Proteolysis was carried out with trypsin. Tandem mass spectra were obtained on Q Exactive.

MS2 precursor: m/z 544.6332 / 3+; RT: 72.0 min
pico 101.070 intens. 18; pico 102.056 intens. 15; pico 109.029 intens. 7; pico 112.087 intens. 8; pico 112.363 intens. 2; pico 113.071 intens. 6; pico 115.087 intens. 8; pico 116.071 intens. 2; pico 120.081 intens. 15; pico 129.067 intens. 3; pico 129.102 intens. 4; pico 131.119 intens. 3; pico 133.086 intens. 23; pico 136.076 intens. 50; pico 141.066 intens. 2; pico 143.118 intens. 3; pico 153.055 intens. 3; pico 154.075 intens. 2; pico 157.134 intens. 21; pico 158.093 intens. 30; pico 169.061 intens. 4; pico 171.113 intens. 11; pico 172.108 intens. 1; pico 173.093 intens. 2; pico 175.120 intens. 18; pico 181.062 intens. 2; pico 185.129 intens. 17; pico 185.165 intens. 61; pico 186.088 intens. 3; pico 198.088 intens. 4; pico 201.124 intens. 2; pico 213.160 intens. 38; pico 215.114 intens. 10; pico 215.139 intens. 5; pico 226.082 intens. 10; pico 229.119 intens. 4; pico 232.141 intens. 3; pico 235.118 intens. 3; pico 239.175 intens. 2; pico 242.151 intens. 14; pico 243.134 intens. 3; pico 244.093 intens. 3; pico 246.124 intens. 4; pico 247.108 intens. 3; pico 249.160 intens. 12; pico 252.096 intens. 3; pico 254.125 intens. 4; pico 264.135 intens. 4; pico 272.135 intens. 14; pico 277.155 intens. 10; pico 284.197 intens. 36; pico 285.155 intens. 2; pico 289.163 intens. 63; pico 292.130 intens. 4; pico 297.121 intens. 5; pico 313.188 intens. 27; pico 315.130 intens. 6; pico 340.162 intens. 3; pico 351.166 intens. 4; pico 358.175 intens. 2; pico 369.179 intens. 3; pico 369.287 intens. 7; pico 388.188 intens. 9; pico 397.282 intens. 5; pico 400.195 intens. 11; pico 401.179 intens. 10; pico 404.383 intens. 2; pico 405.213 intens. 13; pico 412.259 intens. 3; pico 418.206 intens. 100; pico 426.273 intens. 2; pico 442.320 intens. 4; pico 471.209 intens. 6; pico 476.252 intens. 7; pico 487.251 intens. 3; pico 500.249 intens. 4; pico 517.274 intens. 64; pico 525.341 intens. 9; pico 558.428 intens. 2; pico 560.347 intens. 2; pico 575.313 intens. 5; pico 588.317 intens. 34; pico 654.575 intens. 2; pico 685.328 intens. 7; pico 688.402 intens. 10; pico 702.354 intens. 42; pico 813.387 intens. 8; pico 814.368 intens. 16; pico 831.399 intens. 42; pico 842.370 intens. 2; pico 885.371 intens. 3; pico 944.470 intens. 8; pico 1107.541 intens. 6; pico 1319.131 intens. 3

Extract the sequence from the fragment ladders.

The precursor at m/z 544.6332, charge 3+, has a neutral mass of 1630.878 Da.

The y series is read from the C-terminus and starts from water plus a proton (19.018):
y1 175.120: +156.102 = R
y2 232.141: +57.021 = G
y3 289.163: +57.022 = G
y4 418.206: +129.043 = E
y5 517.274: +99.068 = V
y6 588.317: +71.043 = A
y7 702.354: +114.037 = N
y8 831.399: +129.045 = E
y10 1107.541: +276.142 = possibly L/I + Y
Last y -> MH+ (whole peptide): 524.34 = an unassigned stretch

b ions in order from the N-terminus, measured from a proton (1.007):
b2 213.160: +212.153 = possibly L/I + V
b3 284.197: +71.037 = A
b4 397.282: +113.085 = L/I
b5 525.341: +128.059 = Q
b6 688.402: +163.061 = Y

The complement of y 831.399 lies 113.09 from b 688.402: L/I

Together the steps give [212.153]ALQYLENAVEGGR, with each open stretch written as its mass. L = Leu or Ile.

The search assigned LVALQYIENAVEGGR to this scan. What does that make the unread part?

212.153 Da is LV, whose residues add up to 212.152.
The peptide's calculated mass is 1630.868 Da.

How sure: confident, 99%
Peak assignments: 101.07: imm Q, 102.06: imm E, 112.09: imm R-NH3, 136.08: imm Y, 143.12: int(VA-CO), 157.13: int(AL-CO), 158.09: y1-NH3+, 171.11: int(VA), 175.12: y1+, 185.13: int(AL), 185.17: a2+, 186.09: int(NA), 201.12: int(VE-CO), 213.16: b2+, 215.11: y2-NH3+, 215.14: int(IE-CO), 226.08: int(EN-H2O), 229.12: int(VE), 232.14: y2+, 242.15: int(LQ), 243.13: int(IE), 244.09: int(EN), 249.16: int(YI-CO), 264.14: int(QY-CO), 272.14: y3-NH3+, 277.16: int(YI), 284.20: b3+, 285.16: int(NAV), 289.16: y3+, 292.13: int(QY), 297.12: int(ENA-H2O), 313.19: int(ALQ), 315.13: int(ENA), 369.29: a4+, 397.28: b4+, 400.20: y4-H2O+, 401.18: y4-NH3+, 405.21: int(LQY), 412.26: int(VALQ), 418.21: y4+, 476.25: int(ALQY), 500.25: y5-NH3+, 517.27: y5+, 525.34: b5+, 588.32: y6+, 685.33: y7-NH3+, 688.40: b6+, 702.35: y7+, 813.39: y8-H2O+, 814.37: y8-NH3+, 831.40: y8+, 1107.54: y10+